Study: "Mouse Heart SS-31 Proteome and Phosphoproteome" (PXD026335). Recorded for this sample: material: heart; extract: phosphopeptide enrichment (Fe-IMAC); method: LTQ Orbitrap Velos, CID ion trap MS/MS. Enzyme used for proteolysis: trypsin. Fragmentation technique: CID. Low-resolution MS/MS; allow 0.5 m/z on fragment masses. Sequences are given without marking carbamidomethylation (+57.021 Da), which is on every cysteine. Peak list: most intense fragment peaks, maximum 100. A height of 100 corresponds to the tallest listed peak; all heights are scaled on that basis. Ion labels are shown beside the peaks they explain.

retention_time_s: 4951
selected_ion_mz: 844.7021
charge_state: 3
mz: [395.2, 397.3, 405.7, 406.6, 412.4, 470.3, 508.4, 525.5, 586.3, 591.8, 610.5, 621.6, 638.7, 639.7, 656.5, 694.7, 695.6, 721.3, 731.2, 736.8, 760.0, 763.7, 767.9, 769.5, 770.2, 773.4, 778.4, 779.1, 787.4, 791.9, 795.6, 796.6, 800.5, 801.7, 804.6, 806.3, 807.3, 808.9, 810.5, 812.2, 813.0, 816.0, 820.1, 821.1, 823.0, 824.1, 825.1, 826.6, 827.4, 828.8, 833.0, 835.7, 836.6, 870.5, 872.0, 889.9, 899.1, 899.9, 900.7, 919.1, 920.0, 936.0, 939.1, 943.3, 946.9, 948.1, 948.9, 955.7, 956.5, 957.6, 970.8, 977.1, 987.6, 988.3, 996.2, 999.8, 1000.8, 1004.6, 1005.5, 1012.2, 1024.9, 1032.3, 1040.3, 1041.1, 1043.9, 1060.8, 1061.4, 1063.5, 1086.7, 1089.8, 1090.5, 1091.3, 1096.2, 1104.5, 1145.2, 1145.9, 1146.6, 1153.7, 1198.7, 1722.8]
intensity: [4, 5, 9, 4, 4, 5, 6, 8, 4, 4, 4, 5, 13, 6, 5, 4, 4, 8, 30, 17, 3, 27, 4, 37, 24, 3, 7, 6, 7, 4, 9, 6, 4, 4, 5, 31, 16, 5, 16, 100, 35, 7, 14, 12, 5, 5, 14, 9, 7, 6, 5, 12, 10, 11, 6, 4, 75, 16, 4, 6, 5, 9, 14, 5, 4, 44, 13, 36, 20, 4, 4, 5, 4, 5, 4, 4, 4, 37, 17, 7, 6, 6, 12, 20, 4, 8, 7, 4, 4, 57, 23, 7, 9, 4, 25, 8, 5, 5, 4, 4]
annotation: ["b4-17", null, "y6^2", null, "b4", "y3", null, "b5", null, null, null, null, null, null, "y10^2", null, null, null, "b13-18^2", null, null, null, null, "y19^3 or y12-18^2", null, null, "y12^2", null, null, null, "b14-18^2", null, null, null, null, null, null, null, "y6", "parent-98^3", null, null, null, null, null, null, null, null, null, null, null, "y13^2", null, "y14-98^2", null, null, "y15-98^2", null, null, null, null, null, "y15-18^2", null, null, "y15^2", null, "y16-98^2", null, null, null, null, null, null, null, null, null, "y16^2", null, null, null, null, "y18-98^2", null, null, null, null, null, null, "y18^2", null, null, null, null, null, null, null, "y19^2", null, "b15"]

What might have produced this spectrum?
LLQGLLGS[Phospho]DDEEQEDPKDYCK
Confidence: 99%

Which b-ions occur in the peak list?
b4, b5 and b15.